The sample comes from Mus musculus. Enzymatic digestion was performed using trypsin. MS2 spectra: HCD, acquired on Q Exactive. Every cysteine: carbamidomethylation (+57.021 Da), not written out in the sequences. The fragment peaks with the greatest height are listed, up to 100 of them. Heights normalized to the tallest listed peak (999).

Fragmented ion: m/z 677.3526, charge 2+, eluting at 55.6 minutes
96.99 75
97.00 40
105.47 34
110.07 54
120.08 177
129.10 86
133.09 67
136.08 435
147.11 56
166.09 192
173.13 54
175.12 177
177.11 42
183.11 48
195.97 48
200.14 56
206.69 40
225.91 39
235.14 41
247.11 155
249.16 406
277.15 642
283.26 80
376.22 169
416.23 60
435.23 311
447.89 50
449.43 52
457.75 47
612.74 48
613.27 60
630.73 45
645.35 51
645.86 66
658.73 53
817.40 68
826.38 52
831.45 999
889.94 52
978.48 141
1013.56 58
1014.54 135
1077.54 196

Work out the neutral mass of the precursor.
From (m/z − 1.00728) × 2 we get 1352.691 Da.

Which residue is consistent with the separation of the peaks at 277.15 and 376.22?
Observed 99.07, residue mass 99.07, matched to valine (V).

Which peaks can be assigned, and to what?
ion	m/z
y1 +R	175.12
y3 +PY	435.23
y6 +PWI	831.45
y6(2+)	416.23
y7 +M(ox)	978.48
y8 +V	1077.54
b2 +IY	277.15
b3 +V	376.22
y8-CH4SO	1013.56
a2	249.16
prec-CH4SO(2+)	645.35
int VM(ox)	247.11
imm. Y	136.08
prec-CH4SO(2+) isotope	645.86

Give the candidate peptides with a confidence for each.
IYVM(ox)PWIPYR (prob. 98%)

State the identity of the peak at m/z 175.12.
Peak m/z 175.12 -> y1: the last residue (R), charge 1+.